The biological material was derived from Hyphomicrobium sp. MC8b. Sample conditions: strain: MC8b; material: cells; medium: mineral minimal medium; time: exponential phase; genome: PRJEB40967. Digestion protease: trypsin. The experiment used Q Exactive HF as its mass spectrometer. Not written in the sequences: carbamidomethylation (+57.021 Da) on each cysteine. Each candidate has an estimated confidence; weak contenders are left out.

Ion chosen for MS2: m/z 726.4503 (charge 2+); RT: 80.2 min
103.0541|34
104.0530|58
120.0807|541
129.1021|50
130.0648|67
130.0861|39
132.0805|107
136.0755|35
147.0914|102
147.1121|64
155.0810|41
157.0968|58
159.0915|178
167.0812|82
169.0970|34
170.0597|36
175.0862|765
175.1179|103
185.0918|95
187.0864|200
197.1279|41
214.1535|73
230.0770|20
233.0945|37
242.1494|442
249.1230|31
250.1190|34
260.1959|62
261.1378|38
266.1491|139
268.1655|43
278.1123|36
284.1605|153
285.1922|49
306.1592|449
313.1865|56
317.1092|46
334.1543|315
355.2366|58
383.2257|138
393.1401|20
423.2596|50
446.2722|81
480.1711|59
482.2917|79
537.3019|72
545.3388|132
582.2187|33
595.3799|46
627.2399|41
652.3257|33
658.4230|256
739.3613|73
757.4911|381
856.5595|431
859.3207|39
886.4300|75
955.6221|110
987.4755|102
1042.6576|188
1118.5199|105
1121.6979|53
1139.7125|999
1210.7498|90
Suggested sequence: AGIAPSVVVIVATVR
Conf.: 99%
PTMs: none | Formula: C66H118N18O18 | Backbone bonds with an ion: 10 of 14 | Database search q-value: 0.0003 | Precursor neutral mass: 1450.886 Da | Residues whose order the peaks leave open: A1-I3, A12-V14
Marked peaks: 1139.7125 [y11]; 242.1494 [b3]; 856.5595 [y8]; 757.4911 [y7]; 658.4230 [y6]; 1042.6576 [y10]; 284.1605 [int(PSV)]; 266.1491 [int(PSV-H2O)]; 383.2257 [int(PSVV)]; 545.3388 [y5]; 955.6221 [y9]; 175.1179 [y1]; 1210.7498 [y12]; 446.2722 [y4]; 214.1535 [a3]; 313.1865 [b4]; 1121.6979 [y11-H2O]; 285.1922 [a4]; 595.3799 [int(PSVVVI)]
Probably co-isolated: FWMTFSDNYIK [z=2] - 147.1121 [y1]; 260.1959 [y2]; 334.1543 [b2]; 423.2596 [y3]; 537.3019 [y4]; 652.3257 [y5]; 739.3613 [y6]; 886.4300 [y7]; 987.4755 [y8]; 1118.5199 [y9]